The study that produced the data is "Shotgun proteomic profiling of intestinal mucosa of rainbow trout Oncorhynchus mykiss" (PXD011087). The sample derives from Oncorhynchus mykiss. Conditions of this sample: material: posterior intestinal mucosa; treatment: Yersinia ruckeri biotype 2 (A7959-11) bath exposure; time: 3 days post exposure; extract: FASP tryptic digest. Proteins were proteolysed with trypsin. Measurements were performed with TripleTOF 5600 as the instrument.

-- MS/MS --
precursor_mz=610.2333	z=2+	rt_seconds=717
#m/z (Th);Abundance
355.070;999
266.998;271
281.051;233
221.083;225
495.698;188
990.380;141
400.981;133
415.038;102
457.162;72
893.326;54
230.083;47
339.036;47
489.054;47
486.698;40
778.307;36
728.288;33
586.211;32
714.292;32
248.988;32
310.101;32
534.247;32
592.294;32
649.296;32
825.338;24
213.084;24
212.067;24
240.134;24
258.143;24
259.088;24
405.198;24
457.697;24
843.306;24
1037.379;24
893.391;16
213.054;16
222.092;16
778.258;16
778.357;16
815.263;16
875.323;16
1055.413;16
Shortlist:
1. DNPDEDEKEE (confidence 0.99)
Modified residues: none; Formula: C47H70N12O26; Observed mass: 1218.452 Da
Fragment annotation:
m/z 495.70: y8²⁺
m/z 990.38: y8
m/z 893.33: y7
m/z 486.70: y8-H2O²⁺
m/z 778.31: y6
m/z 310.10: b3-NH3
m/z 534.25: y4
m/z 212.07: b2-H2O
m/z 259.09: y2-H2O
m/z 405.20: y3
m/z 213.05: b2-NH3
m/z 815.26: b7
m/z 875.32: y7-H2O